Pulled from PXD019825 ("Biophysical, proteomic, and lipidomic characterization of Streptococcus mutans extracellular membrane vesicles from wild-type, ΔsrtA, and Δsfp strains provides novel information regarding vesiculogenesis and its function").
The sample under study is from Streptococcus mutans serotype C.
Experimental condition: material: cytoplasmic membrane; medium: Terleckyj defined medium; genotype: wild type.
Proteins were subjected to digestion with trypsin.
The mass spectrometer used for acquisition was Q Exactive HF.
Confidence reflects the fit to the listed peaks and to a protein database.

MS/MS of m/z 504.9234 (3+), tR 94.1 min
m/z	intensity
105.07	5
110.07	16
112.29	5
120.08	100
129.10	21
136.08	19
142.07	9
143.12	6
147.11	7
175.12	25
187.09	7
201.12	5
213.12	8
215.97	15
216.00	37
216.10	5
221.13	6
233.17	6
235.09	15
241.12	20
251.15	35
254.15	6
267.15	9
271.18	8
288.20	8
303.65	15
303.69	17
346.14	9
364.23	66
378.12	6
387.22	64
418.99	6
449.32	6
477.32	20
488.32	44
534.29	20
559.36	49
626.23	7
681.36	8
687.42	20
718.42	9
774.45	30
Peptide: MMDTFLSQASLIR - firm
Modified residues: none; Chemical formula: C65H109N17O20S2; Precursor error: +0.5 ppm; Matched intensity: 39%; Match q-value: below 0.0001; Organism: Streptococcus mutans; Neutral mass: 1511.748 Da; Residues the ladder does not order: M1-D3, T4-F5, S10-L11
Ion assignments:
175.12,y1
288.20,y2
488.32,y4
559.36,y5
687.42,y6
774.45,y7
378.12,b3
626.23,b5
271.18,y2-NH3
235.09,a2
120.08,F immonium